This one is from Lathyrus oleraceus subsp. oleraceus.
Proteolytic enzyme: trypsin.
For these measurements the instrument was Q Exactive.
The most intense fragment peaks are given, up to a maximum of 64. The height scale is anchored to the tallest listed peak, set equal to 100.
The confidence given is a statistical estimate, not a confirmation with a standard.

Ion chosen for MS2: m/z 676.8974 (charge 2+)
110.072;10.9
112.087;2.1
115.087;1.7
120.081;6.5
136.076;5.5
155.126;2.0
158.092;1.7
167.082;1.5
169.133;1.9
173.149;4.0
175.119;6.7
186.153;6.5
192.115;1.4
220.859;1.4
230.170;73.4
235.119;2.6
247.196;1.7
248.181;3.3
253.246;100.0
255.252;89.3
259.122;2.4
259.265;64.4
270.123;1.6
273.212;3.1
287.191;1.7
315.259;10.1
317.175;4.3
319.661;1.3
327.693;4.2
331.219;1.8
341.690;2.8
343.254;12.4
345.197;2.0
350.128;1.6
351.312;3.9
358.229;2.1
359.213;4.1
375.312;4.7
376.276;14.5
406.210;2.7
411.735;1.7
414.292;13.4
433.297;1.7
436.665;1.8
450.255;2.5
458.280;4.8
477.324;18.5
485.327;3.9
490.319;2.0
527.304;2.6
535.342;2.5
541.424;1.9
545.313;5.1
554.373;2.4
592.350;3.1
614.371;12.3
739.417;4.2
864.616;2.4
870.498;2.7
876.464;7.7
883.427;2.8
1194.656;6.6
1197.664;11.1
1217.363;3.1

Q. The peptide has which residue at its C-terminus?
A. K = lysine.

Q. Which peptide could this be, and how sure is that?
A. {"[TMT6plex]-LAAEFDTK[TMT6plex]": "99%"}

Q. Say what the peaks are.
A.
Imm-F: 120.081
tag ion: 230.170
a1: 315.259
b1: 343.254
y1: 376.276
b2: 414.292
y2: 477.324
b3: 485.327
y3: 592.350
b4: 614.371
y4: 739.417
b6: 876.464